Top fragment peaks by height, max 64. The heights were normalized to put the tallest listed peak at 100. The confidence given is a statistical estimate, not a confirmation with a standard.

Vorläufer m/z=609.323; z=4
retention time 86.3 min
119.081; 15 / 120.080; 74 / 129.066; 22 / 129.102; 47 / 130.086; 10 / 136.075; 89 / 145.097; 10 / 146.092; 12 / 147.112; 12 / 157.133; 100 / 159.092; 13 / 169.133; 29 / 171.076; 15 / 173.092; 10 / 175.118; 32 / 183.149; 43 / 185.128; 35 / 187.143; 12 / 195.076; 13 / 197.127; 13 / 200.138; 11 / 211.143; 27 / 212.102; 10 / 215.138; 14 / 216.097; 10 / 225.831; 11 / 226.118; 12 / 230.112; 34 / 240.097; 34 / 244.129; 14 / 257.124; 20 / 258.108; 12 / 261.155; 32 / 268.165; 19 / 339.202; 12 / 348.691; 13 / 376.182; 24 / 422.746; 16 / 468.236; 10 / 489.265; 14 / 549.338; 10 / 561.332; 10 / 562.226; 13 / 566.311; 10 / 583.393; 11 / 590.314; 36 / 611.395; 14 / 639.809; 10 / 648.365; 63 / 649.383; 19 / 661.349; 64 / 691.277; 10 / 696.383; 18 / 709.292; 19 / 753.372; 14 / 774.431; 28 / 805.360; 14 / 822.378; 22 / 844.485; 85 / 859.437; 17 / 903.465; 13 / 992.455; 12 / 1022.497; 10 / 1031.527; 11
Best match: AIPLPIQM(+15.99)YYQQQPVSTSVVR
Estimated confidence: very likely, 90%
Elemental formula: C110H176N28O32S | Bonds covered: 5 of 20 | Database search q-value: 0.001 | From protein: AT-rich interactive domain-containing protein 2 (ARID2, Q68CP9) | Position in protein: 603-623 | Taxon: Homo sapiens | Measured neutral mass: 2433.263 Da | Order taken from the database: A1-I2, P3-Q13, P14-V15, T17-V20
Ions assigned:
- imm Y, 136.075
- a2+, 157.133
- y1+, 175.118
- b2+, 185.128
- int. PIQ, 339.202
- y8++, 422.746
- int. PLPIQ, 549.338
- y5+, 561.332
- y6+, 648.365
- y8+, 844.485

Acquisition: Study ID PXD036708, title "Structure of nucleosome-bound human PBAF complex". Species of origin: Homo sapiens. PBAF (expressed in Expi293F cells) mixed 1:1 with acetylated nucleosome plus ADP-BeF3, cross-linked with DSS, acetone precipitated, reduced, alkylated, trypsin digested, C18 desalted; EASY-nLC, Q Exactive DDA, pLink2 analysis. Proteolysis: trypsin. Tandem mass spectra were obtained on Q Exactive by means of HCD fragmentation.